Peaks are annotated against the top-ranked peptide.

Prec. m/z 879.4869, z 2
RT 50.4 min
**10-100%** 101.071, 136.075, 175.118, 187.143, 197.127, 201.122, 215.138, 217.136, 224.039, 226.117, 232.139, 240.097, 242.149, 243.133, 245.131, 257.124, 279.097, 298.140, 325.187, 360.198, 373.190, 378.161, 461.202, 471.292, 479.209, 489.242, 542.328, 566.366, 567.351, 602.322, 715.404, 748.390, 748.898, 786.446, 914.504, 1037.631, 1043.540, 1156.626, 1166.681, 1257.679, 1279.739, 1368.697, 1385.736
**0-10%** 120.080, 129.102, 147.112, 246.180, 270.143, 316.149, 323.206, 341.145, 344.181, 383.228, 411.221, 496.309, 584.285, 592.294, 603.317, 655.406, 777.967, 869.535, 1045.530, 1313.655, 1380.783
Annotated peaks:
147.112,y1
246.180,y2
471.292,y4
542.328,y5
655.406,y6
869.535,y8
1037.631,y10
1166.681,y11
1279.739,y12
1380.783,y13
279.097,b2
378.161,b3
479.209,b4
592.294,b5
129.102,y1-H2O
461.202,b4-H2O
270.143,internal-PAT
298.140,internal-EPA
316.149,internal-DVT
325.187,internal-PQV
344.181,internal-TLE
383.228,internal-PATL
411.221,internal-LEPA
496.309,internal-PATLL
101.071,immonium Q
136.075,immonium Y
Peptide call: YDVTLEPATLLAPQVK
Probability correct: 0.99
Calculated mass: 1756.9611 Da; Bonds covered: 11 of 15; Neutral mass: 1756.959 Da

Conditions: Digest: trypsin. Instrument = Q Exactive HF.